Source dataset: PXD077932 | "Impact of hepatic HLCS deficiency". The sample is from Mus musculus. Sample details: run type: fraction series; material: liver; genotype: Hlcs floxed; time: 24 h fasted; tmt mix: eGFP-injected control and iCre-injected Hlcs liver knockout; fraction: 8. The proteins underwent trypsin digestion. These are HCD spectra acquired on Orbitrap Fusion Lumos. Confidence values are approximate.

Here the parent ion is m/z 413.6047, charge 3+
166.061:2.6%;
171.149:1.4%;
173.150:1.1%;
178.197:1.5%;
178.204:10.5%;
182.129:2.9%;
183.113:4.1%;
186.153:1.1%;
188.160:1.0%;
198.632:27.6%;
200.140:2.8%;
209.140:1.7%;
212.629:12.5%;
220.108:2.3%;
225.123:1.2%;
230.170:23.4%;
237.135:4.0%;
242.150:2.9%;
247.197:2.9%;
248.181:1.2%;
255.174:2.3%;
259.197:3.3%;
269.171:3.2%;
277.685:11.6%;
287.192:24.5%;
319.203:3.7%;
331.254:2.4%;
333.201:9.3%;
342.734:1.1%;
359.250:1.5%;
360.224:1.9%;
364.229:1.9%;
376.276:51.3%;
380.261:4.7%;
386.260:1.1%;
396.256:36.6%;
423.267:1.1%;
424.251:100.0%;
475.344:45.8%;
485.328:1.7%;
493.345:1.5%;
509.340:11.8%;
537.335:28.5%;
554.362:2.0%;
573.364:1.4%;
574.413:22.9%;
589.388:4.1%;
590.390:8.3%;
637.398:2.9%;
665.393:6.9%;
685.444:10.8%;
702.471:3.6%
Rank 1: [TMT6plex]-GHLQVVK[TMT6plex] (99%)
Modifications: a TMT 6/10/11-plex tag on the N-terminus and a TMT 6/10/11-plex tag on K7; Error: +0.8 ppm; Bond coverage: 6 of 6; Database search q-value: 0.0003
Fragment assignments: [(376.276, "y1"), (475.344, "y2"), (574.413, "y3"), (702.471, "y4"), (287.192, "b1"), (424.251, "b2"), (212.629, "b2(2+)"), (537.335, "b3"), (269.171, "b3(2+)"), (665.393, "b4"), (333.201, "b4(2+)"), (359.250, "y1-NH3"), (685.444, "y4-NH3"), (423.267, "b6-H2O(2+)"), (259.197, "a1"), (396.256, "a2"), (509.340, "a3"), (637.398, "a4"), (242.150, "internal LQ"), (230.170, "intact tag")]